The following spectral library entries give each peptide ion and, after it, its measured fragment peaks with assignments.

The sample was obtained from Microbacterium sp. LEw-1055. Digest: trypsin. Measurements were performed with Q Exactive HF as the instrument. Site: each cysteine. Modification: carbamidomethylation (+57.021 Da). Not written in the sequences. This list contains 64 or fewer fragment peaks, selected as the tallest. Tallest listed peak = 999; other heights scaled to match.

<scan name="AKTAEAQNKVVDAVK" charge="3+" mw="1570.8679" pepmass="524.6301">
<mz>129.102 130.087 145.097 147.113 155.117 173.093 183.113 200.103 200.140 201.087 213.263 226.119 239.153 246.181 317.218 385.207 432.247 465.055 531.314 872.515</mz>
<intensity>999 133 115 205 20 110 19 24 76 27 43 19 20 33 28 23 26 19 25 23</intensity>
<annotation>"y1-H2O" "y1-NH3" "" "y1" "" "" "b2-NH3" "" "b2" "" "" "" "" "y2" "y3" "internal-VVDA" "y4" "" "y5" "y8"</annotation>
</scan>
Confidence: 99%